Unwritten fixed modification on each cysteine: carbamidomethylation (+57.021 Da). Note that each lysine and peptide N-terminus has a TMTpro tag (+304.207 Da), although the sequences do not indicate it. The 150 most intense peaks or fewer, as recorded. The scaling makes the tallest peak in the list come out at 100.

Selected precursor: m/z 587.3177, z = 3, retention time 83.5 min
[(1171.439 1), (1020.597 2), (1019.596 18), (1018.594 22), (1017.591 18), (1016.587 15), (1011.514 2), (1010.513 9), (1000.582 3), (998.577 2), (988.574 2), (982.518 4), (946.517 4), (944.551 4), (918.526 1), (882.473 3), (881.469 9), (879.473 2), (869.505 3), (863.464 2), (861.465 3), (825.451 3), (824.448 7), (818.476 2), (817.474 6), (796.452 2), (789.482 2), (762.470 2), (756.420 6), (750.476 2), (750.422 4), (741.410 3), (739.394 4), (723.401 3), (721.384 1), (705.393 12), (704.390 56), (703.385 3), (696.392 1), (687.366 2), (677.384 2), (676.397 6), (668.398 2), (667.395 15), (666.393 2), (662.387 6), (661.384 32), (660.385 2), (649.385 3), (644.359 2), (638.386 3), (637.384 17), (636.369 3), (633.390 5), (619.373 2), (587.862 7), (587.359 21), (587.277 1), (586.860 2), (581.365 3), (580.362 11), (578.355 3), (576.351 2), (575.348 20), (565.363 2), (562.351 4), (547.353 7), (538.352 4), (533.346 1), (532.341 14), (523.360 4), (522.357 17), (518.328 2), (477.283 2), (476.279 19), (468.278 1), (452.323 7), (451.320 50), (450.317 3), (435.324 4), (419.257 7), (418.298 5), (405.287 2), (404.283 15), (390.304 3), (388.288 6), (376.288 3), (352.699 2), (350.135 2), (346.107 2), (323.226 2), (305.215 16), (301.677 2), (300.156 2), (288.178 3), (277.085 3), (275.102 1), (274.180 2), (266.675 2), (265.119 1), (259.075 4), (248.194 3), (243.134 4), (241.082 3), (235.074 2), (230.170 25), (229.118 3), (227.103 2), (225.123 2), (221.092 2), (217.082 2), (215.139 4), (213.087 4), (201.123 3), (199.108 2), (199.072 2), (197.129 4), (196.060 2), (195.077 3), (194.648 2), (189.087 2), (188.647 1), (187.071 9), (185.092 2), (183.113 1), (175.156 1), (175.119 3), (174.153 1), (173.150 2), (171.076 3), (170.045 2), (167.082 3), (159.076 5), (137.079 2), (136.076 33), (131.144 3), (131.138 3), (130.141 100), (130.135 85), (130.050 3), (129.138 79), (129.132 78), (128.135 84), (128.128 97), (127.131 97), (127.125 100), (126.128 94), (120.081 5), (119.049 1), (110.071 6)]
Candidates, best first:
1) NGVEIEM(+15.99)SEK, 99%
Mods: oxidation on M7
Elemental formula: C62[13C]14H128N14[15N]4O26S
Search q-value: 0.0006
Species: Homo sapiens
Observed mass: 1758.931 Da
Fragment annotation: 451.320: y1 | 580.362: y2 | 667.395: y3 | 419.257: b1 | 476.279: b2 | 575.348: b3 | 704.390: b4 | 817.474: b5 | 946.517: b6 | 562.351: y2-H2O | 649.385: y3-H2O | 879.473: y5-CH4SO | 687.366: b4-NH3 | 547.353: a3 | 676.397: a4 | 789.482: a5 | 918.526: a6 | 305.215: intact tag | 126.128: reporter | 127.125: reporter | 127.131: reporter | 128.128: reporter | 128.135: reporter | 129.132: reporter | 129.138: reporter | 130.135: reporter | 130.141: reporter | 131.138: reporter | 131.144: reporter | 452.323: y1 isotope | 477.283: b2 isotope | 576.351: b3 isotope | 581.365: y2 isotope | 668.398: y3 isotope | 705.393: b4 isotope | 818.476: b5 isotope

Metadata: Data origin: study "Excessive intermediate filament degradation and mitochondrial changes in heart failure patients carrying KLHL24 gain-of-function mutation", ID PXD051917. Taxon: Homo sapiens. The digestion used trypsin. For these measurements the instrument was Orbitrap Exploris 480 and fragmentation was done by HCD.